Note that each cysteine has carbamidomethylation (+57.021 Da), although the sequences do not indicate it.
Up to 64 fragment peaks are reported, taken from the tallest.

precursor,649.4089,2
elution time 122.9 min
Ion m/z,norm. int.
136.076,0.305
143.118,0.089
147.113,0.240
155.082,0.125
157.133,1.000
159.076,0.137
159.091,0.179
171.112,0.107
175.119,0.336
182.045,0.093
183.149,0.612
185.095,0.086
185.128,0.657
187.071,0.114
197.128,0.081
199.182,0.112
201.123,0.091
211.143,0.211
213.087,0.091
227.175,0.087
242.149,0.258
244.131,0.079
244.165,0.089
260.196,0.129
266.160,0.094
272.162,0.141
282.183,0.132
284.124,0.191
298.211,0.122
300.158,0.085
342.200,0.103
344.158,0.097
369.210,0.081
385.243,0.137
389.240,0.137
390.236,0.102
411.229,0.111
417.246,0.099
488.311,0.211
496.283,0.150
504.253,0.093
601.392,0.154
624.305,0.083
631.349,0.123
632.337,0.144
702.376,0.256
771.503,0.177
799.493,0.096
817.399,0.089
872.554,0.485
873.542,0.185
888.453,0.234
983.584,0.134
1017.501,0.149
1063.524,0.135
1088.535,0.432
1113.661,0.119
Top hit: AILQTGLIVELK
Estimated confidence: 99%
PTMs: none
Chemical formula: C60H108N14O17
Share of listed intensity explained: 37%
Bonds covered: 9 of 11
Protein: Small ribosomal subunit protein bS21A (rpsU1, Q1LKJ4)
Position in protein: 22-33
Species: Cupriavidus metallidurans
Observed mass: 1296.803 Da
Fragment matches: 147.113 y1+; 157.133 a2+; 185.128 b2+; 260.196 y2+; 272.162 internal-TGL; 298.211 b3+; 342.200 internal-IVE; 385.243 internal-TGLI; 389.240 y3+; 488.311 y4+; 601.392 y5+; 771.503 y7+; 872.554 y8+; 983.584 y9-NH3+

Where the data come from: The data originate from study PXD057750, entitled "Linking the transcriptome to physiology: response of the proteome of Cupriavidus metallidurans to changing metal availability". Material from Cupriavidus metallidurans CH34 was analysed. The sample: medium: Tris-buffered mineral salt medium with sodium gluconate. Enzyme used for proteolysis: trypsin. Instrument: Orbitrap Exploris 480, HCD.